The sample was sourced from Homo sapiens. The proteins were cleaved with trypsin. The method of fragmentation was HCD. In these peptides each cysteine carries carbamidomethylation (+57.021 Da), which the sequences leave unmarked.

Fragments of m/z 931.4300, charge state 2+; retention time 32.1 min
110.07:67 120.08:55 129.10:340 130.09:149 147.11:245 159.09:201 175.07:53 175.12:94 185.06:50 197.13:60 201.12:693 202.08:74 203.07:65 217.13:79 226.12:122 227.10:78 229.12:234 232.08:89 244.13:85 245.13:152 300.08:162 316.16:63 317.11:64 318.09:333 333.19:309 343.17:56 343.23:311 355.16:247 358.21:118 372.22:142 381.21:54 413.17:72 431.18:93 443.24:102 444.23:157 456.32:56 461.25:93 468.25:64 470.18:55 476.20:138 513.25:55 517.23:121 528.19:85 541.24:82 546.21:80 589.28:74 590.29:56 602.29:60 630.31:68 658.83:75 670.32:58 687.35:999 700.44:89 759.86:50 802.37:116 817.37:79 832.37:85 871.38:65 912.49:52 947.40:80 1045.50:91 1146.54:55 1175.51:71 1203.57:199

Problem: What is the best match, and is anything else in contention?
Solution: DLN[+0.9840]SDIGTDKDPEQWK
Match confidence: 0.99

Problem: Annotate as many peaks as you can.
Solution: 147.11 y1, 333.19 y2, 461.25 y3, 590.29 y4, 687.35 y5, 802.37 y6, 1045.50 y8, 1146.54 y9, 1203.57 y10, 602.29 y10 2+, 658.83 y11 2+, 759.86 y13 2+, 229.12 b2, 431.18 b4, 546.21 b5, 1175.51 b11, 129.10 y1-H2O, 130.09 y1-NH3, 316.16 y2-NH3, 443.24 y3-H2O, 444.23 y3-NH3, 670.32 y5-NH3, 413.17 b4-H2O, 528.19 b5-H2O, 201.12 a2, 175.07 internal N[+0.9840]S-CO, 185.06 internal N[+0.9840]S-H2O, 203.07 internal N[+0.9840]S, 227.10 internal PE, 244.13 internal DK, 300.08 internal N[+0.9840]SD-H2O, 318.09 internal N[+0.9840]SD, 355.16 internal PEQ, 541.24 internal PEQW, 159.09 Imm-W

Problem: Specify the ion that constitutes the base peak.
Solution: m/z 687.35 = y5; the last 5 residues (PEQWK), charge 1+.